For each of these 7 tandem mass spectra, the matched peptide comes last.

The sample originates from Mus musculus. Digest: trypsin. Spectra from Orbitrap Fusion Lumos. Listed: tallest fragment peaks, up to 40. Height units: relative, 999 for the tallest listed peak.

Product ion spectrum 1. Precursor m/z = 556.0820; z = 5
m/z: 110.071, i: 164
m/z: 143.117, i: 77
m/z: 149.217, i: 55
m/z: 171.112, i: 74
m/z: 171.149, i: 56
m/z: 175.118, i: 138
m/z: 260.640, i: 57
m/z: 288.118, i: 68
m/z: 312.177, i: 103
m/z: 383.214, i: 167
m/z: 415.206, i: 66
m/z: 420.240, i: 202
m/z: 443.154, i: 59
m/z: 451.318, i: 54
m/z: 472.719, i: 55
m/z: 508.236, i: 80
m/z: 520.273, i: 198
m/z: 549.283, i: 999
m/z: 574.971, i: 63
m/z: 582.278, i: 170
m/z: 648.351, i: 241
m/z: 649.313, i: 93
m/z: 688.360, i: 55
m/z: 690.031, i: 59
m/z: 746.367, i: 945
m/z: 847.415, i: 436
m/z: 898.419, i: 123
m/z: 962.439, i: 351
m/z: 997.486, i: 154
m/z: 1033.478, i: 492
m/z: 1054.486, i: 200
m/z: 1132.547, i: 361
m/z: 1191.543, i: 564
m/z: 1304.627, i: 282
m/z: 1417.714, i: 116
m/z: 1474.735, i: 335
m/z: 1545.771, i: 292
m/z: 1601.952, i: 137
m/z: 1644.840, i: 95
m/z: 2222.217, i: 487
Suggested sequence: [+304.2071]-DEVTC[+45.9877]VGHIIGAVVADTPEHAHR [90%]
Observed mass: 2775.374 Da
Matched peaks:
m/z: 110.071, i: 164, ann: immonium H
m/z: 143.117, i: 77, ann: int(IG-CO)
m/z: 149.217, i: 55, ann: ?
m/z: 171.112, i: 74, ann: int(IG)
m/z: 171.149, i: 56, ann: ?
m/z: 175.118, i: 138, ann: y1
m/z: 260.640, i: 57, ann: y4 2+
m/z: 288.118, i: 68, ann: int(ADT)
m/z: 312.177, i: 103, ann: y2
m/z: 383.214, i: 167, ann: y3
m/z: 415.206, i: 66, ann: y7-H2O 2+
m/z: 420.240, i: 202, ann: b1
m/z: 443.154, i: 59, ann: int(C[+45.9877]VGH)
m/z: 451.318, i: 54, ann: ?
m/z: 472.719, i: 55, ann: y8-H2O 2+
m/z: 508.236, i: 80, ann: y9-H2O 2+
m/z: 520.273, i: 198, ann: y4
m/z: 549.283, i: 999, ann: b2
m/z: 574.971, i: 63, ann: y16 3+
m/z: 582.278, i: 170, ann: ?
m/z: 648.351, i: 241, ann: b3
m/z: 649.313, i: 93, ann: y5
m/z: 688.360, i: 55, ann: ?
m/z: 690.031, i: 59, ann: ?
m/z: 746.367, i: 945, ann: y6
m/z: 847.415, i: 436, ann: y7
m/z: 898.419, i: 123, ann: ?
m/z: 962.439, i: 351, ann: y8
m/z: 997.486, i: 154, ann: ?
m/z: 1033.478, i: 492, ann: y9
m/z: 1054.486, i: 200, ann: b7
m/z: 1132.547, i: 361, ann: y10
m/z: 1191.543, i: 564, ann: b8
m/z: 1304.627, i: 282, ann: b9
m/z: 1417.714, i: 116, ann: b10
m/z: 1474.735, i: 335, ann: b11
m/z: 1545.771, i: 292, ann: b12
m/z: 1601.952, i: 137, ann: ?
m/z: 1644.840, i: 95, ann: b13
m/z: 2222.217, i: 487, ann: ?

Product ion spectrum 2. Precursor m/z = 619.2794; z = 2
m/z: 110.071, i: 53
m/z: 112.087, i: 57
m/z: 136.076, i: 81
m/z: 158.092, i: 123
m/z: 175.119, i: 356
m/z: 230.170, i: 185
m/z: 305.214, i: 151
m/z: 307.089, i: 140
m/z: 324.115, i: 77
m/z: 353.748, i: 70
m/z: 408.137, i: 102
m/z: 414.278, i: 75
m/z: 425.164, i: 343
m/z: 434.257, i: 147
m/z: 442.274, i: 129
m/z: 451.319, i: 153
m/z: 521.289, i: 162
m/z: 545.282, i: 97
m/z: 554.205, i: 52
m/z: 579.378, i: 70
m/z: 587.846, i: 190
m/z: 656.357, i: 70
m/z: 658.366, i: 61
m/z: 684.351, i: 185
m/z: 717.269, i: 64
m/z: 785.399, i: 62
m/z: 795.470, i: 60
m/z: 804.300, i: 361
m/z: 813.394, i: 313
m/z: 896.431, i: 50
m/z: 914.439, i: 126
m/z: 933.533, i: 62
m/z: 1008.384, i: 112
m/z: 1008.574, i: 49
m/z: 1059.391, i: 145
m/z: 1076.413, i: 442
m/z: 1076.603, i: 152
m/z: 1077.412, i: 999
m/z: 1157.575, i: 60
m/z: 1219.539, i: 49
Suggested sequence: [+304.2071]-ESYETC[+45.9877]R [90%]
Observed mass: 1236.544 Da
Matched peaks:
m/z: 110.071, i: 53, ann: ?
m/z: 112.087, i: 57, ann: immonium R-NH3
m/z: 136.076, i: 81, ann: immonium Y
m/z: 158.092, i: 123, ann: y1-NH3
m/z: 175.119, i: 356, ann: y1
m/z: 230.170, i: 185, ann: ?
m/z: 305.214, i: 151, ann: tag ion
m/z: 307.089, i: 140, ann: y2-NH3
m/z: 324.115, i: 77, ann: y2
m/z: 353.748, i: 70, ann: ?
m/z: 408.137, i: 102, ann: y3-NH3
m/z: 414.278, i: 75, ann: ?
m/z: 425.164, i: 343, ann: y3
m/z: 434.257, i: 147, ann: b1
m/z: 442.274, i: 129, ann: ?
m/z: 451.319, i: 153, ann: ?
m/z: 521.289, i: 162, ann: b2
m/z: 545.282, i: 97, ann: ?
m/z: 554.205, i: 52, ann: y4
m/z: 579.378, i: 70, ann: ?
m/z: 587.846, i: 190, ann: ?
m/z: 656.357, i: 70, ann: a3
m/z: 658.366, i: 61, ann: ?
m/z: 684.351, i: 185, ann: b3
m/z: 717.269, i: 64, ann: y5
m/z: 785.399, i: 62, ann: a4
m/z: 795.470, i: 60, ann: ?
m/z: 804.300, i: 361, ann: y6
m/z: 813.394, i: 313, ann: b4
m/z: 896.431, i: 50, ann: b5-H2O
m/z: 914.439, i: 126, ann: b5
m/z: 933.533, i: 62, ann: ?
m/z: 1008.384, i: 112, ann: ?
m/z: 1008.574, i: 49, ann: ?
m/z: 1059.391, i: 145, ann: ?
m/z: 1076.413, i: 442, ann: ?
m/z: 1076.603, i: 152, ann: ?
m/z: 1077.412, i: 999, ann: ?
m/z: 1157.575, i: 60, ann: ?
m/z: 1219.539, i: 49, ann: ?

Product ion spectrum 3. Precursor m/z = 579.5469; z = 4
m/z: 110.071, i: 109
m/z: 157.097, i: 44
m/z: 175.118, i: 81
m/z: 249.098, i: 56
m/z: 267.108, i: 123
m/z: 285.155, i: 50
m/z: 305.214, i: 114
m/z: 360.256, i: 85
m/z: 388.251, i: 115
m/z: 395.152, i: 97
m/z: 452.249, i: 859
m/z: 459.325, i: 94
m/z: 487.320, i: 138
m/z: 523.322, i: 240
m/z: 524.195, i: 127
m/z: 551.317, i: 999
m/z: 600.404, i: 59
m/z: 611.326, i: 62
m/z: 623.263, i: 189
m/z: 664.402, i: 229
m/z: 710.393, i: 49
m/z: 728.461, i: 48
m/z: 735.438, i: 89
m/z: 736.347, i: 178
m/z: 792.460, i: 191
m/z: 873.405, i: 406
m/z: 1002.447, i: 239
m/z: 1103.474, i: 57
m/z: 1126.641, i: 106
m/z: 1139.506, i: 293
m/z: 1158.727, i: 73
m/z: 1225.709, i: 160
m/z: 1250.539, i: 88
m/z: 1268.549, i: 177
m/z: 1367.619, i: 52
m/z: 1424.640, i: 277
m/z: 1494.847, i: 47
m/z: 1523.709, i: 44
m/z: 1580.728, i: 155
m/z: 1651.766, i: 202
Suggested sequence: [+304.2071]-M[+15.9949]VLAGVGVEHEHLVEC[+45.9877]AR [90%]
Observed mass: 2314.158 Da
Matched peaks:
m/z: 110.071, i: 109, ann: immonium H
m/z: 157.097, i: 44, ann: int(GV)
m/z: 175.118, i: 81, ann: y1
m/z: 249.098, i: 56, ann: int(EH-H2O)
m/z: 267.108, i: 123, ann: int(EH)
m/z: 285.155, i: 50, ann: int(AGVG)
m/z: 305.214, i: 114, ann: tag ion
m/z: 360.256, i: 85, ann: ?
m/z: 388.251, i: 115, ann: ?
m/z: 395.152, i: 97, ann: y3
m/z: 452.249, i: 859, ann: b1
m/z: 459.325, i: 94, ann: ?
m/z: 487.320, i: 138, ann: b2-CH4SO
m/z: 523.322, i: 240, ann: a2
m/z: 524.195, i: 127, ann: y4
m/z: 551.317, i: 999, ann: b2
m/z: 600.404, i: 59, ann: b3-CH4SO
m/z: 611.326, i: 62, ann: ?
m/z: 623.263, i: 189, ann: y5
m/z: 664.402, i: 229, ann: b3
m/z: 710.393, i: 49, ann: ?
m/z: 728.461, i: 48, ann: b5-CH4SO
m/z: 735.438, i: 89, ann: b4
m/z: 736.347, i: 178, ann: y6
m/z: 792.460, i: 191, ann: b5
m/z: 873.405, i: 406, ann: y7
m/z: 1002.447, i: 239, ann: y8
m/z: 1103.474, i: 57, ann: ?
m/z: 1126.641, i: 106, ann: ?
m/z: 1139.506, i: 293, ann: y9
m/z: 1158.727, i: 73, ann: ?
m/z: 1225.709, i: 160, ann: ?
m/z: 1250.539, i: 88, ann: y10-H2O
m/z: 1268.549, i: 177, ann: y10
m/z: 1367.619, i: 52, ann: y11
m/z: 1424.640, i: 277, ann: y12
m/z: 1494.847, i: 47, ann: ?
m/z: 1523.709, i: 44, ann: y13
m/z: 1580.728, i: 155, ann: y14
m/z: 1651.766, i: 202, ann: y15

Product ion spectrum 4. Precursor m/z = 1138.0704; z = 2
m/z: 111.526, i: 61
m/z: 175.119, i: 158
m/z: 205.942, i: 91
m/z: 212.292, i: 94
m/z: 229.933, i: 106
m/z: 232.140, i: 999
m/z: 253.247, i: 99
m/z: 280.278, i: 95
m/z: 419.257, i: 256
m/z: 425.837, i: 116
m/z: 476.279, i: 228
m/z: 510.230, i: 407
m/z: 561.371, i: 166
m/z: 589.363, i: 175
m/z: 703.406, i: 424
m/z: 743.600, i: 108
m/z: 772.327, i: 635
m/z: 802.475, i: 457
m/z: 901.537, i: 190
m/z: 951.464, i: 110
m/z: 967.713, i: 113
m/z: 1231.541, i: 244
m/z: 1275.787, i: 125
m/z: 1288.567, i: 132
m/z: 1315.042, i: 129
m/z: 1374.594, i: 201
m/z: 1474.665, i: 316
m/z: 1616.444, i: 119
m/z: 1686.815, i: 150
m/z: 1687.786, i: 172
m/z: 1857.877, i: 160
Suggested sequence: [+304.2071]-NGINVVSGPVFDFDYDGR [99%]
Cleavages seen: 10 of 17
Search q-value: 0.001
Observed mass: 2274.126 Da
Matched peaks:
m/z: 111.526, i: 61, ann: ?
m/z: 175.119, i: 158, ann: y1
m/z: 205.942, i: 91, ann: ?
m/z: 212.292, i: 94, ann: ?
m/z: 229.933, i: 106, ann: ?
m/z: 232.140, i: 999, ann: y2
m/z: 253.247, i: 99, ann: ?
m/z: 280.278, i: 95, ann: ?
m/z: 419.257, i: 256, ann: b1
m/z: 425.837, i: 116, ann: ?
m/z: 476.279, i: 228, ann: b2
m/z: 510.230, i: 407, ann: y4
m/z: 561.371, i: 166, ann: a3
m/z: 589.363, i: 175, ann: b3
m/z: 703.406, i: 424, ann: b4
m/z: 743.600, i: 108, ann: ?
m/z: 772.327, i: 635, ann: y6
m/z: 802.475, i: 457, ann: b5
m/z: 901.537, i: 190, ann: b6
m/z: 951.464, i: 110, ann: ?
m/z: 967.713, i: 113, ann: ?
m/z: 1231.541, i: 244, ann: ?
m/z: 1275.787, i: 125, ann: ?
m/z: 1288.567, i: 132, ann: ?
m/z: 1315.042, i: 129, ann: ?
m/z: 1374.594, i: 201, ann: y12
m/z: 1474.665, i: 316, ann: ?
m/z: 1616.444, i: 119, ann: ?
m/z: 1686.815, i: 150, ann: ?
m/z: 1687.786, i: 172, ann: ?
m/z: 1857.877, i: 160, ann: ?

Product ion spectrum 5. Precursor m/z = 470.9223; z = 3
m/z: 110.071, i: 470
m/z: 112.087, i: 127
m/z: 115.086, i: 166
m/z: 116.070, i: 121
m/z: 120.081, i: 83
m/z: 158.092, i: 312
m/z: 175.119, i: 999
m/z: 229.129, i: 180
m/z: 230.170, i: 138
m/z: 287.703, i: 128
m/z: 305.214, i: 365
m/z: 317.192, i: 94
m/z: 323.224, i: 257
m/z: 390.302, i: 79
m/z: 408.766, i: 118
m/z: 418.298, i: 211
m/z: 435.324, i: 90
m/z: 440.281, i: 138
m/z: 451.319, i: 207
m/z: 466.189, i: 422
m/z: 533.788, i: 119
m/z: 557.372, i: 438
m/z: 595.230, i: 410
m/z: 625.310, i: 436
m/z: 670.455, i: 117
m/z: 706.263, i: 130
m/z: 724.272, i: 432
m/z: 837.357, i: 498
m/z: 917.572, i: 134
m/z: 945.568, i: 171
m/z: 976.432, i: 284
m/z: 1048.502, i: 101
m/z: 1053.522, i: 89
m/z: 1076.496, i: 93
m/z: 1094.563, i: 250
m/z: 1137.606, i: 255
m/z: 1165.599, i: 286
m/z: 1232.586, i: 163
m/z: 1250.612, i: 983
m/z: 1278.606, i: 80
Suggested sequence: [+304.2071]-LRIEEC[+45.9877]AAR [90%]
Observed mass: 1409.745 Da
Matched peaks:
m/z: 110.071, i: 470, ann: ?
m/z: 112.087, i: 127, ann: immonium R-NH3
m/z: 115.086, i: 166, ann: ?
m/z: 116.070, i: 121, ann: ?
m/z: 120.081, i: 83, ann: ?
m/z: 158.092, i: 312, ann: y1-NH3
m/z: 175.119, i: 999, ann: y1
m/z: 229.129, i: 180, ann: y2-NH3
m/z: 230.170, i: 138, ann: ?
m/z: 287.703, i: 128, ann: b2 2+
m/z: 305.214, i: 365, ann: tag ion
m/z: 317.192, i: 94, ann: y3
m/z: 323.224, i: 257, ann: ?
m/z: 390.302, i: 79, ann: a1
m/z: 408.766, i: 118, ann: b4 2+
m/z: 418.298, i: 211, ann: b1
m/z: 435.324, i: 90, ann: ?
m/z: 440.281, i: 138, ann: ?
m/z: 451.319, i: 207, ann: ?
m/z: 466.189, i: 422, ann: y4
m/z: 533.788, i: 119, ann: ?
m/z: 557.372, i: 438, ann: b2-NH3
m/z: 595.230, i: 410, ann: y5
m/z: 625.310, i: 436, ann: ?
m/z: 670.455, i: 117, ann: b3-NH3
m/z: 706.263, i: 130, ann: y6-H2O
m/z: 724.272, i: 432, ann: y6
m/z: 837.357, i: 498, ann: y7
m/z: 917.572, i: 134, ann: a5
m/z: 945.568, i: 171, ann: b5
m/z: 976.432, i: 284, ann: y8-NH3
m/z: 1048.502, i: 101, ann: ?
m/z: 1053.522, i: 89, ann: ?
m/z: 1076.496, i: 93, ann: ?
m/z: 1094.563, i: 250, ann: b6
m/z: 1137.606, i: 255, ann: a7
m/z: 1165.599, i: 286, ann: b7
m/z: 1232.586, i: 163, ann: ?
m/z: 1250.612, i: 983, ann: ?
m/z: 1278.606, i: 80, ann: ?

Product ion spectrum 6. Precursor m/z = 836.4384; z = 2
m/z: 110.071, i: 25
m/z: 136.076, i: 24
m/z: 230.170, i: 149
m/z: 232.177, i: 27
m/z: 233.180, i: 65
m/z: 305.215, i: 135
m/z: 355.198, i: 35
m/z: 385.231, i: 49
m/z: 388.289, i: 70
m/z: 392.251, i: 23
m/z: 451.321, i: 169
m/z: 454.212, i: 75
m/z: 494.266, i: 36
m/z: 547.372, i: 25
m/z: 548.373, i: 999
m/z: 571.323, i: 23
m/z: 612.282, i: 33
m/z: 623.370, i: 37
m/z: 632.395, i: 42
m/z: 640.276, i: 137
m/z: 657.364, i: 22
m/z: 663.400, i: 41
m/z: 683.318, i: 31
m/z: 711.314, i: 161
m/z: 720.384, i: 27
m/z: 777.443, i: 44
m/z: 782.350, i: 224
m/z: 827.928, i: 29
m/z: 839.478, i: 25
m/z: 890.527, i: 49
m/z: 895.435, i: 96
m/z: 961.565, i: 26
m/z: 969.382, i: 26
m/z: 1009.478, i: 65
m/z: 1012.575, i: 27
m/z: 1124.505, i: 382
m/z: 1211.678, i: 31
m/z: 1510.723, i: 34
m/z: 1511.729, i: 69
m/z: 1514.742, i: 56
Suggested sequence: [+304.2071]-C[+45.9877]GEAALNDPK[+304.2071] [90%]
Observed mass: 1670.862 Da
Matched peaks:
m/z: 110.071, i: 25, ann: ?
m/z: 136.076, i: 24, ann: ?
m/z: 230.170, i: 149, ann: ?
m/z: 232.177, i: 27, ann: ?
m/z: 233.180, i: 65, ann: ?
m/z: 305.215, i: 135, ann: tag ion
m/z: 355.198, i: 35, ann: ?
m/z: 385.231, i: 49, ann: ?
m/z: 388.289, i: 70, ann: ?
m/z: 392.251, i: 23, ann: ?
m/z: 451.321, i: 169, ann: y1
m/z: 454.212, i: 75, ann: b1
m/z: 494.266, i: 36, ann: ?
m/z: 547.372, i: 25, ann: ?
m/z: 548.373, i: 999, ann: y2
m/z: 571.323, i: 23, ann: ?
m/z: 612.282, i: 33, ann: a3
m/z: 623.370, i: 37, ann: ?
m/z: 632.395, i: 42, ann: ?
m/z: 640.276, i: 137, ann: b3
m/z: 657.364, i: 22, ann: ?
m/z: 663.400, i: 41, ann: y3
m/z: 683.318, i: 31, ann: a4
m/z: 711.314, i: 161, ann: b4
m/z: 720.384, i: 27, ann: ?
m/z: 777.443, i: 44, ann: y4
m/z: 782.350, i: 224, ann: b5
m/z: 827.928, i: 29, ann: precursor-NH3 2+
m/z: 839.478, i: 25, ann: ?
m/z: 890.527, i: 49, ann: y5
m/z: 895.435, i: 96, ann: b6
m/z: 961.565, i: 26, ann: y6
m/z: 969.382, i: 26, ann: ?
m/z: 1009.478, i: 65, ann: b7
m/z: 1012.575, i: 27, ann: ?
m/z: 1124.505, i: 382, ann: b8
m/z: 1211.678, i: 31, ann: ?
m/z: 1510.723, i: 34, ann: ?
m/z: 1511.729, i: 69, ann: ?
m/z: 1514.742, i: 56, ann: ?

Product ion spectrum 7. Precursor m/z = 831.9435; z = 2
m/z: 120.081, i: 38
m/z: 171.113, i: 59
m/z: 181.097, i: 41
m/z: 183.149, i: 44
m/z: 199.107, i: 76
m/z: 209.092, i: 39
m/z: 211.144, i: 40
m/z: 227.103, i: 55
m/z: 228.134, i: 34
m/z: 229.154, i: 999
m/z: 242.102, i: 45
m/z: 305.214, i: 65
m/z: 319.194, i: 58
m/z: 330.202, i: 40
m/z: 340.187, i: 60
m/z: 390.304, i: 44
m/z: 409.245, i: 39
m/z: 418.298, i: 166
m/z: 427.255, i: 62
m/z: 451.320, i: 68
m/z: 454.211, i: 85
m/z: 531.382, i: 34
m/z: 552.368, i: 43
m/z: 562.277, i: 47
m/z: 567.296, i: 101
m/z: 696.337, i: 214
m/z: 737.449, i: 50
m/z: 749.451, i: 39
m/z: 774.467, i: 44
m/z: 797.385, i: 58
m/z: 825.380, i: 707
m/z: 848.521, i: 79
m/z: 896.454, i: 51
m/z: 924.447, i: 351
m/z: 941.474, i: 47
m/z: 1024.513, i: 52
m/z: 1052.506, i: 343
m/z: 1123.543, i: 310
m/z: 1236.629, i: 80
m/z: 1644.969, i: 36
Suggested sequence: [+304.2071]-C[+45.9877]LEEVQALPTPL [90%]
Observed mass: 1661.872 Da
Matched peaks:
m/z: 120.081, i: 38, ann: ?
m/z: 171.113, i: 59, ann: int(PT-CO)
m/z: 181.097, i: 41, ann: int(PT-H2O)
m/z: 183.149, i: 44, ann: ?
m/z: 199.107, i: 76, ann: int(PT)
m/z: 209.092, i: 39, ann: ?
m/z: 211.144, i: 40, ann: y2-H2O
m/z: 227.103, i: 55, ann: ?
m/z: 228.134, i: 34, ann: int(VQ)
m/z: 229.154, i: 999, ann: y2
m/z: 242.102, i: 45, ann: ?
m/z: 305.214, i: 65, ann: tag ion
m/z: 319.194, i: 58, ann: ?
m/z: 330.202, i: 40, ann: y3
m/z: 340.187, i: 60, ann: ?
m/z: 390.304, i: 44, ann: ?
m/z: 409.245, i: 39, ann: y4-H2O
m/z: 418.298, i: 166, ann: ?
m/z: 427.255, i: 62, ann: y4
m/z: 451.320, i: 68, ann: ?
m/z: 454.211, i: 85, ann: b1
m/z: 531.382, i: 34, ann: ?
m/z: 552.368, i: 43, ann: ?
m/z: 562.277, i: 47, ann: ?
m/z: 567.296, i: 101, ann: b2
m/z: 696.337, i: 214, ann: b3
m/z: 737.449, i: 50, ann: ?
m/z: 749.451, i: 39, ann: ?
m/z: 774.467, i: 44, ann: ?
m/z: 797.385, i: 58, ann: a4
m/z: 825.380, i: 707, ann: b4
m/z: 848.521, i: 79, ann: ?
m/z: 896.454, i: 51, ann: a5
m/z: 924.447, i: 351, ann: b5
m/z: 941.474, i: 47, ann: ?
m/z: 1024.513, i: 52, ann: a6
m/z: 1052.506, i: 343, ann: b6
m/z: 1123.543, i: 310, ann: b7
m/z: 1236.629, i: 80, ann: b8
m/z: 1644.969, i: 36, ann: ?